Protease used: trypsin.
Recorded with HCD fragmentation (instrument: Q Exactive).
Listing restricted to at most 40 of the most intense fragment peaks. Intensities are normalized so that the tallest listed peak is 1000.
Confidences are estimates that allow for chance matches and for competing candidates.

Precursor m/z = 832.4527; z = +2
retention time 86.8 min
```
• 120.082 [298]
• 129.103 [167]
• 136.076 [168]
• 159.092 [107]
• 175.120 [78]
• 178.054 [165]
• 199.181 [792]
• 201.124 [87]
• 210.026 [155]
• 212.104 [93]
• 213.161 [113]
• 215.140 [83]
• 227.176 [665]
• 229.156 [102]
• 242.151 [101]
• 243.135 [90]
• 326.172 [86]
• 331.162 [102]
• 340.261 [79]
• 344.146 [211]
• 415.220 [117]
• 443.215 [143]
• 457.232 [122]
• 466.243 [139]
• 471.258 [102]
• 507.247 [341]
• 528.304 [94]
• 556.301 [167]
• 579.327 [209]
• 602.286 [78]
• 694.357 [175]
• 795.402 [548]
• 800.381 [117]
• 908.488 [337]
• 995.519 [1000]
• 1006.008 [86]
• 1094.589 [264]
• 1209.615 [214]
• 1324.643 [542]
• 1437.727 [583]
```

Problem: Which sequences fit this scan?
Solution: IILDDVSITDLSFGR (0.99)

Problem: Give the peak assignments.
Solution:
| m/z | ion |
|---|---|
| 175.120 | y(1) |
| 466.243 | y(4) |
| 579.327 | y(5) |
| 694.357 | y(6) |
| 795.402 | y(7) |
| 908.488 | y(8) |
| 995.519 | y(9) |
| 1094.589 | y(10) |
| 1209.615 | y(11) |
| 1324.643 | y(12) |
| 1437.727 | y(13) |
| 227.176 | b(2) |
| 340.261 | b(3) |
| 199.181 | a(2) |
| 201.124 | int SI |
| 215.140 | int IT |
| 344.146 | int LDD |
| 415.220 | int DVSI |
| 443.215 | int LDDV |
| 457.232 | int ILDD |
| 120.082 | immonium F |

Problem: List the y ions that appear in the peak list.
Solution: y1, y4, y5, y6, y7, y8, y9, y10, y11, y12 and y13.

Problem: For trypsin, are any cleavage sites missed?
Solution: Count: 0.

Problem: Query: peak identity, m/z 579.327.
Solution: m/z 579.327 represents y(5), namely the last 5 residues (LSFGR), charge 1+.

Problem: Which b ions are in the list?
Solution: b2 and b3.